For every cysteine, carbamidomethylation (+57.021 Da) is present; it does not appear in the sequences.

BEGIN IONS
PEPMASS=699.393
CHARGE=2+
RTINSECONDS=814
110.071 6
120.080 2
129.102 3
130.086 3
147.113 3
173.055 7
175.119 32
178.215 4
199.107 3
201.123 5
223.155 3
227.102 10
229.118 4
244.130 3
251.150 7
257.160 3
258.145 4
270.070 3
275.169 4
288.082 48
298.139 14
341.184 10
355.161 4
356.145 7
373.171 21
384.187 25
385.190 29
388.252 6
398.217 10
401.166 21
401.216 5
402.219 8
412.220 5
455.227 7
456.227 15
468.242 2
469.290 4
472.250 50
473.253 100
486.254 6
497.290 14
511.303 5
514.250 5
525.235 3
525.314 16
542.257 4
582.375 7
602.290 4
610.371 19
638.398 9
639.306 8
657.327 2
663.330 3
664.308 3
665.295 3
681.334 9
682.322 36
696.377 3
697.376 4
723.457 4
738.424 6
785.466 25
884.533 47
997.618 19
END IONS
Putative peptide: GDDLIVFLHIQK 0.99
Chemical formula: C65H104N16O18 | Theoretical neutral mass: 1396.7715 Da | Share of listed intensity explained: 38% | Cleavages seen: 10 of 11 | Measured neutral mass: 1396.771 Da
Ion assignments: 147.11 [y1], 275.17 [y2], 388.25 [y3], 525.31 [y4], 638.40 [y5], 785.47 [y6], 884.53 [y7], 997.62 [y8], 173.06 [b2], 288.08 [b3], 401.17 [b4], 514.25 [b5], 129.10 [y1-H2O], 130.09 [y1-NH3], 257.16 [y2-H2O], 258.15 [y2-NH3], 270.07 [b3-H2O], 373.17 [a4], 486.25 [a5], 398.22 [internal FLH], 497.29 [internal VFLH], 511.30 [internal FLHI], 110.07 [imm H], 120.08 [imm F]

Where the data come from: The protease here was trypsin. Note that the instrument was Orbitrap Fusion Lumos.